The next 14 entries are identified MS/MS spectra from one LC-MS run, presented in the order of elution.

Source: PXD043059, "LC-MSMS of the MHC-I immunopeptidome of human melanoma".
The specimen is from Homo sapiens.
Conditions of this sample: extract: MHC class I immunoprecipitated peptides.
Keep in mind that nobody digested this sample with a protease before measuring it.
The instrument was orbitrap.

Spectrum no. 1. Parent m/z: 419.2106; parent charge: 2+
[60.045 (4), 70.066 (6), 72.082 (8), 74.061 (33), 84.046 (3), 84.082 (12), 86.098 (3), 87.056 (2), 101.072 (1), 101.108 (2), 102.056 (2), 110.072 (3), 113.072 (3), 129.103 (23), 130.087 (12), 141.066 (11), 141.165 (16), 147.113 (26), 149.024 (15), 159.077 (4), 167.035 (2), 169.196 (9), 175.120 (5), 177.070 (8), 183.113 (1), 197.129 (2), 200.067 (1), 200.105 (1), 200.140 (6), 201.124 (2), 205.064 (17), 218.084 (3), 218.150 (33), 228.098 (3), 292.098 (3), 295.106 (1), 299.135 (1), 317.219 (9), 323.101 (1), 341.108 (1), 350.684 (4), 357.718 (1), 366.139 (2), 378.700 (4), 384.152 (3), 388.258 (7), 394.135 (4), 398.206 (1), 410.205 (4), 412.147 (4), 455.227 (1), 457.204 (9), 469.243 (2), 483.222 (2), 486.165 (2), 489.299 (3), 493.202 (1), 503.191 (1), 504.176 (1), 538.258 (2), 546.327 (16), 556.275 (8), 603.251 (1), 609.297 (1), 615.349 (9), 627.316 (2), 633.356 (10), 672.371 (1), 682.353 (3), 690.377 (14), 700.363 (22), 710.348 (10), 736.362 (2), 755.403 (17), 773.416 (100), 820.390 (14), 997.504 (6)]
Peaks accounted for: 60.045 [imm. S] | 72.082 [imm. V] | 74.061 [imm. T] | 84.082 [imm. K-NH3] | 101.108 [imm. K] | 129.103 [y1-H2O] | 130.087 [y1-NH3] | 141.066 [b2-CH4SO] | 147.113 [y1] | 177.070 [a2] | 200.140 [y2-H2O] | 201.124 [y2-NH3] | 205.064 [b2] | 218.150 [y2] | 228.098 [b3-CH4SO] | 292.098 [b3] | 317.219 [y3] | 388.258 [y4] | 410.205 [precursor-H2O++] | 457.204 [b6-CH4SO] | 489.299 [y5] | 503.191 [b6-H2O] | 546.327 [y6] | 556.275 [b7-CH4SO] | 615.349 [y7-H2O] | 627.316 [b8-CH4SO] | 633.356 [y7] | 672.371 [y8-H2O] | 690.377 [y8]
Best candidate: M[Oxidation]GSGTAVAK
Posterior probability: 99%
Chemical formula: C33H60N10O13S | Monoisotopic mass: 836.4062 Da | Mass error: +0.5 ppm | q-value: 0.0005 | Measured neutral mass: 836.407 Da

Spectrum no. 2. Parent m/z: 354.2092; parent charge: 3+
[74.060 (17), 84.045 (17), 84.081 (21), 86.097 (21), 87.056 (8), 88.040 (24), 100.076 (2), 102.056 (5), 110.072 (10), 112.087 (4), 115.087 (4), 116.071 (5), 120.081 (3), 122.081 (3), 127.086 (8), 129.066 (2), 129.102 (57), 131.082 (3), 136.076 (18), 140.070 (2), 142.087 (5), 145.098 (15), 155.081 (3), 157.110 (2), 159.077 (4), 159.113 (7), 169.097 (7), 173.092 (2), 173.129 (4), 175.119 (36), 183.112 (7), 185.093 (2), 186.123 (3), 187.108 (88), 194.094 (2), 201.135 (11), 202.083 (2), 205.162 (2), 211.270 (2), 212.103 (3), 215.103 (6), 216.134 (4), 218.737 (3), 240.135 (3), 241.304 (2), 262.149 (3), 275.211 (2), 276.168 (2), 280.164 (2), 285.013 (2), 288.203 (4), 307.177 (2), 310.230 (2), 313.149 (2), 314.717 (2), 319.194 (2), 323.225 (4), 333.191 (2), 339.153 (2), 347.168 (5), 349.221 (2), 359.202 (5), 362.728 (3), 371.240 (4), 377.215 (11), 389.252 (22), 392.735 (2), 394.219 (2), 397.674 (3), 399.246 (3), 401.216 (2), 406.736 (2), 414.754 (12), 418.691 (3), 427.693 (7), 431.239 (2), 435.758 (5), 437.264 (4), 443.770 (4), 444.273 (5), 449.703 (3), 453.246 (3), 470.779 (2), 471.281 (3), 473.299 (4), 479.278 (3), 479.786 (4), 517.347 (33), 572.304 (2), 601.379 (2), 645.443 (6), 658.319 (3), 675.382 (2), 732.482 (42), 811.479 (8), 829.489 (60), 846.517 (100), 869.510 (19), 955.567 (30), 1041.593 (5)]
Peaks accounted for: 74.060 [imm. T] | 84.081 [imm. K-NH3] | 86.097 [imm. L/I] | 87.056 [imm. N] | 88.040 [a1] | 112.087 [imm. R-NH3] | 157.110 [y1-H2O] | 175.119 [y1] | 186.123 [y3-H2O++] | 187.108 [a2] | 202.083 [int NS] | 215.103 [b2] | 216.134 [int SK] | 288.203 [y2] | 323.225 [y5++] | 371.240 [y3-H2O] | 389.252 [y3] | 414.754 [y7-H2O++] | 473.299 [y8++] | 517.347 [y4] | 645.443 [y5] | 732.482 [y6] | 829.489 [y7-NH3] | 846.517 [y7]
Best candidate: DVNSKKTLR
Posterior probability: 99%
Chemical formula: C44H81N15O15 | Monoisotopic mass: 1059.6037 Da | Mass error: +2.0 ppm | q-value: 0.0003 | Protein match: Adenomatous polyposis coli protein (APC, P25054) | Protein's organism: Homo sapiens | Measured neutral mass: 1059.606 Da

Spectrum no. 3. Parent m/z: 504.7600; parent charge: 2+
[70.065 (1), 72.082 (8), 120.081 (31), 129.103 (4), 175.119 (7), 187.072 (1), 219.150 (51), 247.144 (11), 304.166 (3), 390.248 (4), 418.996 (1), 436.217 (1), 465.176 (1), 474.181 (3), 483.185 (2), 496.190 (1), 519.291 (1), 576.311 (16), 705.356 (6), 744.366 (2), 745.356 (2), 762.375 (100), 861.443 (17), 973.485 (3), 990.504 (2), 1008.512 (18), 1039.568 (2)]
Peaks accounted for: 72.082 [imm. V] | 120.081 [imm. F] | 175.119 [y1] | 187.072 [int GE] | 219.150 [a2] | 247.144 [b2] | 304.166 [b3] | 390.248 [y3] | 519.291 [y4] | 576.311 [y5] | 705.356 [y6] | 744.366 [y7-H2O] | 745.356 [y7-NH3] | 762.375 [y7] | 861.443 [y8] | 1008.512 [precursor]
Best candidate: FVGEGESKR
Posterior probability: 99%
Chemical formula: C43H69N13O15 | Monoisotopic mass: 1007.5036 Da | Mass error: +1.8 ppm | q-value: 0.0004 | Protein match: Midasin (MDN1, Q9NU22) | Protein's organism: Homo sapiens | Measured neutral mass: 1007.505 Da

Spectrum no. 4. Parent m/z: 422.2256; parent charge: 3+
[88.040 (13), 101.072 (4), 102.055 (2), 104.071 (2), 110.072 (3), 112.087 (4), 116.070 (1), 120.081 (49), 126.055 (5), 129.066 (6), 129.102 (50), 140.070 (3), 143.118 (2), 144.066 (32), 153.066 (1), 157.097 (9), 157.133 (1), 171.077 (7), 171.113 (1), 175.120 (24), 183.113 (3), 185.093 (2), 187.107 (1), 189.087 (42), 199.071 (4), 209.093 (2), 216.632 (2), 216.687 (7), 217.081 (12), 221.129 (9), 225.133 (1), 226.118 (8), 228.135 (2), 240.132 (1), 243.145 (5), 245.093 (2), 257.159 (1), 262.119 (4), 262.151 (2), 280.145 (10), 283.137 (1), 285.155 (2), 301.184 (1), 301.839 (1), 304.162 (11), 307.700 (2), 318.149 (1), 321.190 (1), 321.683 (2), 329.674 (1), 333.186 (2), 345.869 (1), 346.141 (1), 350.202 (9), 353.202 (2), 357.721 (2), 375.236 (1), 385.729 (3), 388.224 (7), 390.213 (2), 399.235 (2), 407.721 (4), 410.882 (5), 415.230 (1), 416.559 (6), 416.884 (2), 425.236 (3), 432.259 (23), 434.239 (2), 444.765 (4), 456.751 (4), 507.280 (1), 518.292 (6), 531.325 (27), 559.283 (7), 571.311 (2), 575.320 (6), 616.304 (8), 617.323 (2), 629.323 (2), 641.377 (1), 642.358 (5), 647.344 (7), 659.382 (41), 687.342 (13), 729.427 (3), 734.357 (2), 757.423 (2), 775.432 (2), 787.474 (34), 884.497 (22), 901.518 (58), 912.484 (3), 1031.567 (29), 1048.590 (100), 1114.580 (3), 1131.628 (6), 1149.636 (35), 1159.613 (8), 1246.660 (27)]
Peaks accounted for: 88.040 [a1] | 101.072 [imm. Q] | 102.055 [imm. E] | 112.087 [imm. R-NH3] | 120.081 [imm. F] | 175.120 [y1] | 189.087 [a2] | 199.071 [b2-H2O] | 216.632 [y3++] | 217.081 [b2] | 228.135 [int QV] | 243.145 [int NK] | 257.159 [y4-H2O++] | 262.119 [int FN] | 304.162 [y2] | 321.190 [y5-H2O++] | 321.683 [y5-NH3++] | 346.141 [b3-H2O] | 350.202 [y8+++] | 385.729 [y6-NH3++] | 390.213 [int FNK] | 415.230 [y3-NH3] | 432.259 [y3] | 531.325 [y4] | 575.320 [y9++] | 641.377 [y5-H2O] | 642.358 [y5-NH3] | 659.382 [y5] | 734.357 [b6] | 787.474 [y6] | 884.497 [y7-NH3] | 901.518 [y7] | 1031.567 [y8-NH3] | 1048.590 [y8] | 1131.628 [y9-H2O] | 1149.636 [y9]
Best candidate: DTFNKQVKER
Posterior probability: 99%
Chemical formula: C54H89N17O18 | Monoisotopic mass: 1263.6571 Da | Mass error: -1.7 ppm | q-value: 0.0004 | Protein match: Dystonin (DST, Q03001) | Protein's organism: Homo sapiens | Measured neutral mass: 1263.655 Da

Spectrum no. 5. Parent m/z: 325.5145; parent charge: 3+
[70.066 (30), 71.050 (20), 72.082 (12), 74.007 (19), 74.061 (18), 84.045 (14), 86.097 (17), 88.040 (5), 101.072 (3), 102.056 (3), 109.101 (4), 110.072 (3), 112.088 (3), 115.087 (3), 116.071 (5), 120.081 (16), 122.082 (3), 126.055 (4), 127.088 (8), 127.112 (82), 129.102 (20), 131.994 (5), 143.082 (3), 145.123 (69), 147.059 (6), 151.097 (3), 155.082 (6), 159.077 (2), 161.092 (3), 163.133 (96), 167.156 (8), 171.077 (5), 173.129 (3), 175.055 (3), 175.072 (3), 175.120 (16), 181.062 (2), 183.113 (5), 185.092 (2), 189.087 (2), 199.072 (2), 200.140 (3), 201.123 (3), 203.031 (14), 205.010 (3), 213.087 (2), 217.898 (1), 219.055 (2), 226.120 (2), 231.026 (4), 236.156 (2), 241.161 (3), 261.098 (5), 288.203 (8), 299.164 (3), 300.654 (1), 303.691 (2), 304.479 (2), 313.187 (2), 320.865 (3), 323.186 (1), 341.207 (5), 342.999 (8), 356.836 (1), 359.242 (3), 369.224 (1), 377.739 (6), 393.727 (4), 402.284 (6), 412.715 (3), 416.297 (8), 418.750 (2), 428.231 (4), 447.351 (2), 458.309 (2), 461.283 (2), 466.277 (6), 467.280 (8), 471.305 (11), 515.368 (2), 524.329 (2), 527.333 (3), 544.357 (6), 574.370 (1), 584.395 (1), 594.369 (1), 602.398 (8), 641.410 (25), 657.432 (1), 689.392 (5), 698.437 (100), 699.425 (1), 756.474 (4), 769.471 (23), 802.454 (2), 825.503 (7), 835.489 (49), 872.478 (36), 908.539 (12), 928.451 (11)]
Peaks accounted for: 70.066 [imm. P] | 74.061 [imm. T] | 86.097 [imm. L/I] | 88.040 [imm. D] | 112.088 [imm. R-NH3] | 161.092 [a2] | 171.077 [b2-H2O] | 175.120 [y1] | 189.087 [b2] | 393.727 [y7++] | 461.283 [y4] | 574.370 [y5] | 689.392 [y6]
Best candidate: STPDLSKAR
Posterior probability: 90%
Chemical formula: C40H71N13O15 | Monoisotopic mass: 973.5193 Da | Mass error: +2.5 ppm | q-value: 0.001 | Protein match: WD repeat-containing protein 7 (WDR7, Q9Y4E6) | Protein's organism: Homo sapiens | Measured neutral mass: 973.522 Da

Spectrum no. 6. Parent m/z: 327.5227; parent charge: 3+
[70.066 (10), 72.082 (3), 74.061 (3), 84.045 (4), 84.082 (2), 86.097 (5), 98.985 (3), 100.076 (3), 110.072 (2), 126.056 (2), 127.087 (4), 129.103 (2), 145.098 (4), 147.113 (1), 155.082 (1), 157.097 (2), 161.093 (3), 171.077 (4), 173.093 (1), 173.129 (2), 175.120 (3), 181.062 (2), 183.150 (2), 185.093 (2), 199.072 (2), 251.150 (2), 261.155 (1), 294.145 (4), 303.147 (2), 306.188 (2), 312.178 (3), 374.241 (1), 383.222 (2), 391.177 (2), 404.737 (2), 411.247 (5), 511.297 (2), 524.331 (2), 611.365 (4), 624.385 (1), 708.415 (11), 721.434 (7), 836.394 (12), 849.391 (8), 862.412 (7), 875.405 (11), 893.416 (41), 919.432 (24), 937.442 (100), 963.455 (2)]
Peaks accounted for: 70.066 [imm. P] | 74.061 [y1++] | 84.082 [imm. K-NH3] | 86.097 [imm. L/I] | 110.072 [imm. H] | 129.103 [y1-H2O] | 145.098 [a2] | 147.113 [y1] | 155.082 [b2-H2O] | 173.093 [b2] | 261.155 [y2] | 374.241 [y3] | 404.737 [y7++] | 511.297 [y4] | 624.385 [y5] | 721.434 [y6]
Best candidate: ATSPLHINK
Posterior probability: 90%
Chemical formula: C43H73N13O13 | Monoisotopic mass: 979.5451 Da | Mass error: +1.2 ppm | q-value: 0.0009 | Protein match: Kinesin-like protein KIF16B (KIF16B, Q96L93) | Protein's organism: Homo sapiens | Measured neutral mass: 979.546 Da

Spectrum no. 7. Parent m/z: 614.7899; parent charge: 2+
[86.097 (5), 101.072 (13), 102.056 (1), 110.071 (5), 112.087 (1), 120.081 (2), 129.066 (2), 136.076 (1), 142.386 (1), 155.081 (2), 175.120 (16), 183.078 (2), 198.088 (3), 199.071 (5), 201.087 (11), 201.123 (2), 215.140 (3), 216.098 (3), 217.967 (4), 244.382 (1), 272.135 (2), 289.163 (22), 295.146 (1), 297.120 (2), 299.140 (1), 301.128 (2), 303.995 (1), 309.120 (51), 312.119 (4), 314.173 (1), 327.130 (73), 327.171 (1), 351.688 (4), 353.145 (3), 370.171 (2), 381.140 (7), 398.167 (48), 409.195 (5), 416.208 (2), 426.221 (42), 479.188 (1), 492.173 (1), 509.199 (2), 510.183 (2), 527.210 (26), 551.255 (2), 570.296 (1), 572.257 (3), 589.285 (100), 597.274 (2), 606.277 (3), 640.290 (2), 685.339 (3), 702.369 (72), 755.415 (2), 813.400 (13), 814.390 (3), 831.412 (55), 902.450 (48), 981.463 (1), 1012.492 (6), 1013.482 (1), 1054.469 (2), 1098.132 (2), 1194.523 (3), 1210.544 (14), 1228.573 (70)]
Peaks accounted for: 86.097 [imm. L/I] | 101.072 [imm. Q] | 102.056 [imm. E] | 110.071 [imm. H] | 112.087 [imm. R-NH3] | 136.076 [imm. Y] | 175.120 [y1] | 183.078 [int AE-H2O] | 198.088 [int SQ-H2O] | 199.071 [b2] | 201.087 [int AE] | 216.098 [int SQ] | 272.135 [y2-NH3] | 289.163 [y2] | 301.128 [int YH] | 309.120 [b3-H2O] | 314.173 [int AEI] | 327.130 [b3] | 351.688 [y5++] | 370.171 [a4] | 381.140 [b4-NH3] | 398.167 [b4] | 409.195 [y3-NH3] | 416.208 [y6++] | 426.221 [y3] | 509.199 [b5-H2O] | 510.183 [b5-NH3] | 527.210 [b5] | 572.257 [y4-NH3] | 589.285 [y4] | 606.277 [precursor-NH3++] | 640.290 [b6] | 685.339 [y5-NH3] | 702.369 [y5] | 813.400 [y6-H2O] | 814.390 [y6-NH3] | 831.412 [y6] | 902.450 [y7] | 1012.492 [y8-H2O] | 1013.482 [y8-NH3] | 1054.469 [b9] | 1228.573 [precursor]
Best candidate: [Gln->pyro-Glu]-QSQAEIYHNR
Posterior probability: 99%
Chemical formula: C52H77N17O18 | Monoisotopic mass: 1227.5632 Da | Mass error: +1.6 ppm | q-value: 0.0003 | Protein match: Complex I assembly factor TIMMDC1, mitochondrial (TIMMDC1, Q9NPL8) | Protein's organism: Homo sapiens | Measured neutral mass: 1227.565 Da

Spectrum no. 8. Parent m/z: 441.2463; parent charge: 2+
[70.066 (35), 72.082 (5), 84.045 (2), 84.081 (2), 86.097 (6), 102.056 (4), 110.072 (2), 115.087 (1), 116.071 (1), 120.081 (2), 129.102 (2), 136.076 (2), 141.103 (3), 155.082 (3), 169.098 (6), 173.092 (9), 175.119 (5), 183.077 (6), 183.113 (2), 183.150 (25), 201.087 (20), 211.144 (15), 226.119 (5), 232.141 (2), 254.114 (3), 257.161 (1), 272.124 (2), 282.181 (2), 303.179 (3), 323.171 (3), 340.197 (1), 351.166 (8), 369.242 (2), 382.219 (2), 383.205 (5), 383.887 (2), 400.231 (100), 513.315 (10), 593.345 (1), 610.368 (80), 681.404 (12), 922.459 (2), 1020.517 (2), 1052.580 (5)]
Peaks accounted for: 70.066 [imm. P] | 84.045 [imm. E-H2O] | 86.097 [imm. L/I] | 102.056 [a1] | 141.103 [int AP-CO] | 169.098 [int AP] | 173.092 [a2] | 175.119 [y1] | 183.077 [b2-H2O] | 183.150 [int PL-CO] | 201.087 [b2] | 211.144 [int PL] | 226.119 [int PAG] | 232.141 [y2] | 254.114 [b3-H2O] | 257.161 [y5++] | 272.124 [b3] | 282.181 [int APL] | 303.179 [y3] | 351.166 [b4-H2O] | 382.219 [y4-H2O] | 383.205 [y4-NH3] | 400.231 [y4] | 513.315 [y5] | 593.345 [y6-NH3] | 610.368 [y6] | 681.404 [y7]
Best candidate: EAAPLPAGR
Posterior probability: 99%
Chemical formula: C38H64N12O12 | Monoisotopic mass: 880.4767 Da | Mass error: +1.6 ppm | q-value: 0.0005 | Protein match: MAP/microtubule affinity-regulating kinase 4 (MARK4, Q96L34) | Protein's organism: Homo sapiens | Measured neutral mass: 880.478 Da

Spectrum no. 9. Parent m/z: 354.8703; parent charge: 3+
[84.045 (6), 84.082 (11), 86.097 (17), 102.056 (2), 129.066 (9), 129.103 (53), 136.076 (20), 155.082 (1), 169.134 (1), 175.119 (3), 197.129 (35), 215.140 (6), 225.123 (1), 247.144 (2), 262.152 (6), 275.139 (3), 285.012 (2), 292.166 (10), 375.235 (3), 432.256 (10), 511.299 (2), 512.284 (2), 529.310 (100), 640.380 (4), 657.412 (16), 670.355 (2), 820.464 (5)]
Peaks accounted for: 84.045 [imm. E-H2O] | 84.082 [imm. K-NH3] | 86.097 [imm. L/I] | 102.056 [a1] | 136.076 [imm. Y] | 155.082 [int PG] | 175.119 [y1] | 215.140 [a2] | 225.123 [b2-H2O] | 262.152 [y2] | 292.166 [int YK] | 375.235 [y3] | 432.256 [y4] | 511.299 [y5-H2O] | 512.284 [y5-NH3] | 529.310 [y5] | 640.380 [y6-NH3] | 670.355 [b6-H2O] | 820.464 [y7]
Best candidate: EIYKPGLSR
Posterior probability: 99%
Chemical formula: C48H79N13O14 | Monoisotopic mass: 1061.5869 Da | Mass error: +2.0 ppm | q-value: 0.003 | Protein match: Telomerase-binding protein EST1A (SMG6, Q86US8) | Protein's organism: Homo sapiens | Measured neutral mass: 1061.589 Da

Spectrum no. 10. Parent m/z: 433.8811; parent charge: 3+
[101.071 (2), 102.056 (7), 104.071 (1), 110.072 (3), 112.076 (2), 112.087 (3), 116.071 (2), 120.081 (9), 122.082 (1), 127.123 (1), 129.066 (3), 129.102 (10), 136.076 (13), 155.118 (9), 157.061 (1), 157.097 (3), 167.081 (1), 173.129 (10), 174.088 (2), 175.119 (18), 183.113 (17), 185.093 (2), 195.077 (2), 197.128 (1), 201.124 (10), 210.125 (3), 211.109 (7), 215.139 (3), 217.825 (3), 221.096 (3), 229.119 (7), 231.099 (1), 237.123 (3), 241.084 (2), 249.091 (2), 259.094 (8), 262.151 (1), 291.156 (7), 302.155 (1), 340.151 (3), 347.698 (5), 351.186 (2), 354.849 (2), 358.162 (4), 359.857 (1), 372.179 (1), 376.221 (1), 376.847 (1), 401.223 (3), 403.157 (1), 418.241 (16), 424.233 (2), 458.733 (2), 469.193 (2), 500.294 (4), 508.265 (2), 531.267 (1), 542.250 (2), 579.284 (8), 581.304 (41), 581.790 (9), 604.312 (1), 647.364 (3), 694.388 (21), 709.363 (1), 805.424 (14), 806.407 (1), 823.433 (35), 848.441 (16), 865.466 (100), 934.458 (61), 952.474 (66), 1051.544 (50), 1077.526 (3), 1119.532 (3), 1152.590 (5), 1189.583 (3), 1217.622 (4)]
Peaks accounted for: 102.056 [imm. E] | 112.087 [imm. R-NH3] | 136.076 [imm. Y] | 173.129 [int TV-CO] | 175.119 [y1] | 183.113 [int TV-H2O] | 185.093 [b2-CH4SO] | 201.124 [int TV] | 211.109 [int VE-H2O] | 221.096 [a2] | 229.119 [int VE] | 231.099 [int EE-CO] | 241.084 [int EE-H2O] | 249.091 [b2] | 259.094 [int EE] | 291.156 [y4++] | 340.151 [int VEE-H2O] | 347.698 [y5++] | 351.186 [y8+++] | 358.162 [int VEE] | 372.179 [int EEI] | 418.241 [y3] | 542.250 [b5-CH4SO] | 581.304 [y4] | 694.388 [y5] | 805.424 [y6-H2O] | 806.407 [y6-NH3] | 823.433 [y6] | 934.458 [y7-H2O] | 952.474 [y7] | 1051.544 [y8] | 1152.590 [y9]
Best candidate: M[Oxidation]TVEEIYKDR
Posterior probability: 99%
Chemical formula: C55H90N14O20S | Monoisotopic mass: 1298.6177 Da | Mass error: +2.9 ppm | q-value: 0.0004 | Protein match: Flotillin-1 (FLOT1, O75955) | Protein's organism: Homo sapiens | Measured neutral mass: 1298.621 Da

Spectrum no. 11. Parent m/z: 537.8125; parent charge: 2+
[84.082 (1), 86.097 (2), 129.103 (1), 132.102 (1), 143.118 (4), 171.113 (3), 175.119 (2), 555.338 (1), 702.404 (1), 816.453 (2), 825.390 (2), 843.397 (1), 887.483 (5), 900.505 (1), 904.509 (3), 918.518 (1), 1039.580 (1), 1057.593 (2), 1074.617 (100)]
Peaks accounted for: 86.097 [imm. L/I] | 143.118 [a2] | 171.113 [b2] | 175.119 [y1] | 555.338 [y4-NH3] | 702.404 [y5-NH3] | 816.453 [y6-NH3] | 887.483 [y7-NH3] | 900.505 [b8] | 904.509 [y7] | 1074.617 [precursor]
Best candidate: AVANFIRQR
Posterior probability: 90%
Chemical formula: C47H79N17O12 | Monoisotopic mass: 1073.6094 Da | Mass error: +1.0 ppm | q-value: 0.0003 | Protein match: DDRGK domain-containing protein 1 (DDRGK1, Q96HY6) | Protein's organism: Homo sapiens | Measured neutral mass: 1073.610 Da

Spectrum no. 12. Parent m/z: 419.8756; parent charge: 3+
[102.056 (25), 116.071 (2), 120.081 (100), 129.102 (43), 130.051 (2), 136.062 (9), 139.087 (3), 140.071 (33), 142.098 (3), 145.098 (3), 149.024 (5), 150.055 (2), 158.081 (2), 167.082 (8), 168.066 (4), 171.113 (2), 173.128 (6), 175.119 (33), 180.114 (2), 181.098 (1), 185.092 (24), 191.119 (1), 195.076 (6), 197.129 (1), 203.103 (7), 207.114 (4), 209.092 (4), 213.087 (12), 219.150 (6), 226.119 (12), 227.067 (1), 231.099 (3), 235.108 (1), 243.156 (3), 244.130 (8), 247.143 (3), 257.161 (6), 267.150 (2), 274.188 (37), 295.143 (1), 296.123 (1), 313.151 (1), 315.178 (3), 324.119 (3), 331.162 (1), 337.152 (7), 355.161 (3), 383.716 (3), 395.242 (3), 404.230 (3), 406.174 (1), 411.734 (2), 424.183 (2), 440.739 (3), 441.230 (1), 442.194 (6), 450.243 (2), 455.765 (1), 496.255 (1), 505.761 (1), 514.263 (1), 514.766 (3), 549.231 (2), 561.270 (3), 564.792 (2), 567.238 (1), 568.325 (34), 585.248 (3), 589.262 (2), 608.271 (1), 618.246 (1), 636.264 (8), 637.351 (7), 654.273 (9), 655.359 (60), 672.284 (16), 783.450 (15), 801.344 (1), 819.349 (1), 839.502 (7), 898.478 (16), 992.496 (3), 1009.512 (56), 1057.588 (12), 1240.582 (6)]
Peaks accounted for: 102.056 [a1] | 120.081 [imm. F] | 175.119 [y1] | 203.103 [a2] | 207.114 [int SF-CO] | 213.087 [b2-H2O] | 219.150 [int FV-CO] | 231.099 [b2] | 235.108 [int SF] | 244.130 [int DK] | 247.143 [int FV] | 257.161 [y2-NH3] | 267.150 [int FF-CO] | 274.188 [y2] | 295.143 [int FF] | 313.151 [int DKS-H2O] | 331.162 [int DKS] | 383.716 [y6-NH3++] | 404.230 [y3-NH3] | 440.739 [y7-H2O++] | 441.230 [y7-NH3++] | 514.263 [y8++] | 564.792 [y9++] | 568.325 [y4] | 585.248 [b5-H2O] | 637.351 [y5-H2O] | 655.359 [y5] | 672.284 [b6-H2O] | 783.450 [y6] | 819.349 [b7-H2O] | 898.478 [y7] | 1009.512 [y8-H2O]
Best candidate: ETEDKSFFVR
Posterior probability: 99%
Chemical formula: C56H84N14O19 | Monoisotopic mass: 1256.6037 Da | Mass error: +1.0 ppm | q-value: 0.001 | Protein match: Protein TASOR 2 (TASOR2, Q5VWN6) | Protein's organism: Homo sapiens | Measured neutral mass: 1256.605 Da

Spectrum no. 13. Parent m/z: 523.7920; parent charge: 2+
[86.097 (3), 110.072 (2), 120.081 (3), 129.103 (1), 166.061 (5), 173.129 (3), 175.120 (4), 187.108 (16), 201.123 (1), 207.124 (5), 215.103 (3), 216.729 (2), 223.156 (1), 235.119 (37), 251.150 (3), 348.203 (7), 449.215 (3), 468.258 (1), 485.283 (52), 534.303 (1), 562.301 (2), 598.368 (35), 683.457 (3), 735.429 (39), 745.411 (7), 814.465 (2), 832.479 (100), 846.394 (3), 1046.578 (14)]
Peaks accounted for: 86.097 [imm. L/I] | 110.072 [imm. H] | 175.120 [y1] | 187.108 [a2] | 207.124 [int PH-CO] | 215.103 [b2] | 223.156 [int HL-CO] | 235.119 [int PH] | 251.150 [int HL] | 348.203 [int PHL] | 449.215 [b4] | 468.258 [y4-NH3] | 485.283 [y4] | 534.303 [a5] | 562.301 [b5] | 598.368 [y5] | 735.429 [y6] | 832.479 [y7] | 1046.578 [precursor]
Best candidate: DVPHLPVNR
Posterior probability: 99%
Chemical formula: C46H75N15O13 | Monoisotopic mass: 1045.5669 Da | Mass error: +2.5 ppm | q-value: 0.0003 | Protein match: Bromodomain and WD repeat-containing protein 3 (BRWD3, Q6RI45) | Protein's organism: Homo sapiens | Measured neutral mass: 1045.569 Da

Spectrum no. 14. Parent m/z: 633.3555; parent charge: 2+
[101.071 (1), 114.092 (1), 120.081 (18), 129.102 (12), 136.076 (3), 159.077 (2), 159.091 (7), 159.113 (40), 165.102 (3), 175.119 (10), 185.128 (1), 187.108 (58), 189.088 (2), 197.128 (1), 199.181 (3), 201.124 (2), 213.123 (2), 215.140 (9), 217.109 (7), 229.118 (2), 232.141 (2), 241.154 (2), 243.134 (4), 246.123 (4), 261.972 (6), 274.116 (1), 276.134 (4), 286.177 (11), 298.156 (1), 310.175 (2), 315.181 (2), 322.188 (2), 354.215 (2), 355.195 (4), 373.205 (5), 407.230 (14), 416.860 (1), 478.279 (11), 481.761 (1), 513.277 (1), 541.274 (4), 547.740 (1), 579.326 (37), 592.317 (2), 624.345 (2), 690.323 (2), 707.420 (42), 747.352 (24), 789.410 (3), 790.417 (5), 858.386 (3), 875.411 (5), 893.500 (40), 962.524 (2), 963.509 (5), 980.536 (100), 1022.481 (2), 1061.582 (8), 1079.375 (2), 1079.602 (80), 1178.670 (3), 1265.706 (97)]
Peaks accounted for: 120.081 [imm. F] | 159.077 [int TG] | 159.091 [imm. W] | 159.113 [a2] | 175.119 [y1] | 187.108 [b2] | 286.177 [b3] | 315.181 [int WK] | 322.188 [y2] | 354.215 [y6++] | 355.195 [b4-H2O] | 373.205 [b4] | 478.279 [y4] | 481.761 [y8-H2O++] | 541.274 [b5-H2O] | 579.326 [y5] | 624.345 [precursor-H2O++] | 707.420 [y6] | 893.500 [y7] | 962.524 [y8-H2O] | 963.509 [y8-NH3] | 980.536 [y8] | 1061.582 [y9-H2O] | 1079.602 [y9] | 1178.670 [y10] | 1265.706 [precursor]
Best candidate: SVVSWKTGVFR
Posterior probability: 99%
Chemical formula: C59H92N16O15 | Monoisotopic mass: 1264.6928 Da | Mass error: +2.9 ppm | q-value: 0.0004 | Protein match: DNA dC->dU-editing enzyme APOBEC-3C (APOBEC3C, Q9NRW3) | Protein's organism: Homo sapiens | Measured neutral mass: 1264.696 Da